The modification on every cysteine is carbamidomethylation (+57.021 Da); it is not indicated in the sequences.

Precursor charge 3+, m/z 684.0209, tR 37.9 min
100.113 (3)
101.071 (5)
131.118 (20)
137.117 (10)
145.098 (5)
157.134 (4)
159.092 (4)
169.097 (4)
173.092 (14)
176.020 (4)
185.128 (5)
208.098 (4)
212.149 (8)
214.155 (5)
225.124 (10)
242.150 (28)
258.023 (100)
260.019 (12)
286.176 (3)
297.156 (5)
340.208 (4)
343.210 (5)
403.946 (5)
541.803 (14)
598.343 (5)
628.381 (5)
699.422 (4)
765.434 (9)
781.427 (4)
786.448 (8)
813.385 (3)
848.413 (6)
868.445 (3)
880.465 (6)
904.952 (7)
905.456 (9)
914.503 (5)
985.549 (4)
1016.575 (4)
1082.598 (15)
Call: LQIASDENYK[+8.0142]DPTNLQGK[+8.0142] [0.90]
Formula: C75[13C]12H140N20[15N]4O32
Monoisotopic mass: 2049.0349 Da
Precursor error: +2.9 ppm
Explained intensity: 29%
Backbone bonds with an ion: 7 of 17
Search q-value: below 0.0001
Fragment ions:
242.150: b2
225.124: b2-NH3
137.117: y1-H2O
765.434: y7
905.456: y16^2+i
212.149: y2
904.952: y16^2
880.465: y8
848.413: y15^2
101.071: imm. Q
214.155: a2
340.208: y3
1016.575: y9

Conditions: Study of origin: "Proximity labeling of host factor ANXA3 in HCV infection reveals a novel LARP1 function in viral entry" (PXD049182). Conditions of this sample: organism: Homo sapiens; hepatitis C virus; strain: Huh7.5; material: cell lysate streptavidin pull-down; extract: biotinylated proteins, streptavidin enrichment, in-gel trypsin digest. Peptides were generated by digestion with trypsin. Note that the data were acquired on Q Exactive with HCD fragmentation.